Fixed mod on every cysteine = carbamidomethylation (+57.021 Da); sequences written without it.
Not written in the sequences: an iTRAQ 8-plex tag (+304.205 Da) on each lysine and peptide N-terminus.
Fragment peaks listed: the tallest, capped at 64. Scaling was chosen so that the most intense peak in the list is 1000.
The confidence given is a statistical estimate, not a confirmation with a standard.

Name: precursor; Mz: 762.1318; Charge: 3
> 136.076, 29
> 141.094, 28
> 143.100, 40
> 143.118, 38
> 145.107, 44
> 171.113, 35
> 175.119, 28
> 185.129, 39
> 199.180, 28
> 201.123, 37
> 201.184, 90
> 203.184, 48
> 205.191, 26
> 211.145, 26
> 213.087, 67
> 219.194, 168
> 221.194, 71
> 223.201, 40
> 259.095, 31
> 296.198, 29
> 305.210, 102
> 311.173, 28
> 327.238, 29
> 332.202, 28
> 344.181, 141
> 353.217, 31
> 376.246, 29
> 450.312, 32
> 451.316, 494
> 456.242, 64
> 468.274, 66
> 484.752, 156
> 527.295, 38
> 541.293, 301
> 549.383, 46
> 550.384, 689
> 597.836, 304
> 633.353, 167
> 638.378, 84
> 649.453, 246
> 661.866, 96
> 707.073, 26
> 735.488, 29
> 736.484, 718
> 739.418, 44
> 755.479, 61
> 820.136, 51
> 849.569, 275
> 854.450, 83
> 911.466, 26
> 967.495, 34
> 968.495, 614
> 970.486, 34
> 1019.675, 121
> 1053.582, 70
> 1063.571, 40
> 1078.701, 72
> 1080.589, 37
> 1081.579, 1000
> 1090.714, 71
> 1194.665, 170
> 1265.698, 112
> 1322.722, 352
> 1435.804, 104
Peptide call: YGLTDGGLIAGLISVVK
Chance of being right: 0.99
PTMs: only the fixed ones
Formula: C91[13C]14H178N24[15N]2O29
Theoretical neutral mass: 2283.3663 Da
Explained intensity: 68%
Cleavages seen: 14 of 16
Order taken from the database: G2-L3, T4-D5
What each peak is: 451.316 (y1), 550.384 (y2), 649.453 (y3), 736.484 (y4), 849.569 (y5), 1019.675 (y7), 1090.714 (y8), 468.274 (b1), 638.378 (b3), 854.450 (b5), 911.466 (b6), 968.495 (b7), 1081.579 (b8), 1194.665 (b9), 1265.698 (b10), 1322.722 (b11), 1435.804 (b12), 1063.571 (b8-H2O), 1053.582 (a8), 143.118 (internal GL-CO), 171.113 (internal GL), 185.129 (internal IA), 201.123 (internal IS), 136.076 (Imm-Y), 305.210 (tag ion)

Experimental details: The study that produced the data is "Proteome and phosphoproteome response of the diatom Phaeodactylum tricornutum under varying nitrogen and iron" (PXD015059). The specimen is from Phaeodactylum tricornutum. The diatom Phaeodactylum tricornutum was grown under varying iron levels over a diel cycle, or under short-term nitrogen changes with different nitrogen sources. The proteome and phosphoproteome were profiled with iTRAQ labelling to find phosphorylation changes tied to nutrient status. Conditions of this sample: material: cells. The peptides come from proteins digested with trypsin. Recorded on LTQ Orbitrap Velos.